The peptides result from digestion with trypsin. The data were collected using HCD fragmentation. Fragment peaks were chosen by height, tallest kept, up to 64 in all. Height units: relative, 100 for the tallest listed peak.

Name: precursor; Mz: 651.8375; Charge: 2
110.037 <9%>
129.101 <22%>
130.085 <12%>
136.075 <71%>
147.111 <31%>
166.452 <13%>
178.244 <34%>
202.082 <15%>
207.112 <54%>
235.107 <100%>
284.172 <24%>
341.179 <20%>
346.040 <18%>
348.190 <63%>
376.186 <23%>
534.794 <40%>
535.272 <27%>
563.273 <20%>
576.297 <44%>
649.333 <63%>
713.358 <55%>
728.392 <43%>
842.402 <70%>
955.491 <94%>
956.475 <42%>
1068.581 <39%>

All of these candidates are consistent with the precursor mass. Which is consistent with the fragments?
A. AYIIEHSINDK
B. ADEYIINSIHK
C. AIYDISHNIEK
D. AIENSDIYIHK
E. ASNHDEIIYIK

Answer: A
How many b and y ions does each candidate match? 10 for A, 2 for B, 4 for C, 2 for D and 1 for E.

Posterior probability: 0.99
Fragment ions:
- y1 +K, 147.11
- y3 +ND, 376.19
- y5 +SI, 576.30
- y6 +H, 713.36
- y7 +E, 842.40
- y8 +I, 955.49
- y9 +I, 1068.58
- y9(2+), 534.79
- b2 +AY, 235.11
- b3 +I, 348.19
- y1-H2O, 129.10
- y1-NH3, 130.09
- a2, 207.11
- imm Y, 136.08